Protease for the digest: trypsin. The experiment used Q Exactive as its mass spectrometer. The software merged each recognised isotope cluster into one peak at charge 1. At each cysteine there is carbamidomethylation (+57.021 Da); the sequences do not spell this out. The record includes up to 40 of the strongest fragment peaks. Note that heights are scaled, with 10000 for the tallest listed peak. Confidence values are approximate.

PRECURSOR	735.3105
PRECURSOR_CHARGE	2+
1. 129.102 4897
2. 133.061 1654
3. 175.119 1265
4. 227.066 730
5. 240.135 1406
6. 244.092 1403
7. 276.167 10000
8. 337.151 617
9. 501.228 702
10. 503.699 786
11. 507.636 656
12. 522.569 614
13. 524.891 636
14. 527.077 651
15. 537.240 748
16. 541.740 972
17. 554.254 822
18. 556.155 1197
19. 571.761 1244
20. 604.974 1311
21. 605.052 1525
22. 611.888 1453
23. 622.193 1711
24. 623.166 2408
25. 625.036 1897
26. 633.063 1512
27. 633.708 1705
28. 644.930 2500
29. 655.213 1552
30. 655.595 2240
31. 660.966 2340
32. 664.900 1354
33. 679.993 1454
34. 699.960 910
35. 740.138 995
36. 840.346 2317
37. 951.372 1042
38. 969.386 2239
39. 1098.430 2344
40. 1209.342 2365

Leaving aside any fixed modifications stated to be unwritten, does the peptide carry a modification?
No.

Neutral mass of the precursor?
1468.606 Da = 2 × (m/z − 1.00728).

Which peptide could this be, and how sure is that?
{"DQKEEGNDYDTR": "99%"}

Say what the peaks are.
| m/z | ion |
|---|---|
| 276.167 | y2 |
| 1098.430 | y9 |
| 840.346 | y7 |
| 969.386 | y8 |
| 244.092 | b2 |
| 175.119 | y1 |
| 951.372 | y8-H2O |
| 554.254 | y4 |
| 227.066 | b2-NH3 |
| 501.228 | b4 |

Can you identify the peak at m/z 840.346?
For m/z 840.346, the assignment is y7: the last 7 residues (GNDYDTR), charge 1+.

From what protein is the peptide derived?
YTH domain-containing protein 1 (YTHDC1, Q96MU7), residues 256 to 267.

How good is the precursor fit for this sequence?
Theoretical m/z = 735.3106, thus error = -0.1 ppm.

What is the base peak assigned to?
m/z 276.167 is assigned as y2, that is, the last 2 residues (TR), charge 1+.